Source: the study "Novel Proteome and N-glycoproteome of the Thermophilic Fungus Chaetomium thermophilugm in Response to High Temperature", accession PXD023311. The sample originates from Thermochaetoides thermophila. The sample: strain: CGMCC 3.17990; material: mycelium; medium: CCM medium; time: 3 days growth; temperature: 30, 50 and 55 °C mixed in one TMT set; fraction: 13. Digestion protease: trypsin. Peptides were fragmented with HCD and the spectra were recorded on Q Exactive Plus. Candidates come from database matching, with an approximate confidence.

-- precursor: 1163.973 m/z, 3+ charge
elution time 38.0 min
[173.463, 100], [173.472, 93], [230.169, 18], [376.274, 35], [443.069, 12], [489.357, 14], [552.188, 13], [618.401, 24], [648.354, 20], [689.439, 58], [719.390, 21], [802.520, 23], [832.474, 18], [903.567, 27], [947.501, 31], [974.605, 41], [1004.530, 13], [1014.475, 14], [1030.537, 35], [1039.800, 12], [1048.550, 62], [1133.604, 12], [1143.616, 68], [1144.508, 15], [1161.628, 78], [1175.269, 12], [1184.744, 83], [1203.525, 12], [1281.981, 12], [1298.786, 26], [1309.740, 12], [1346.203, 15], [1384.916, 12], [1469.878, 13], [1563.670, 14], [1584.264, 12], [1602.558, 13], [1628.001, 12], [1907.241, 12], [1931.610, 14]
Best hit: (tmt)-AFAEALDTIPM(ox)TLAENSGLNPIATLAEIK(tmt) selected as M+1 (0.95)
Modified residues: a TMT 6/10/11-plex tag on the N-terminus, oxidation on M11 and a TMT 6/10/11-plex tag on K29
Chemical formula: C150[13C]8H260N34[15N]2O49S
Calculated mass: 3487.8890 Da
Share of listed intensity explained: 60%
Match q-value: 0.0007
Protein: T-complex protein 1 subunit epsilon (CTHT_0044220, G0S918)
Protein positions: 456-484
Species: Chaetomium thermophilum
Order taken from the database: A1-E4, P10-L19, P21-I22
Assigned peaks: 376.274 is y1 +K(tmt), 489.357 is y2 +I, 618.401 is y3 +E, 689.439 is y4 +A, 802.520 is y5 +L, 903.567 is y6 +T, 974.605 is y7 +A, 1184.744 is y9 +PI, 1298.786 is y10 +N, 648.354 is b4, 719.390 is b5 +A, 832.474 is b6 +L, 947.501 is b7 +D, 1048.550 is b8 +T, 1161.628 is b9 +I, 1030.537 is b8-H2O, 1143.616 is b9-H2O, 230.169 is cleaved tag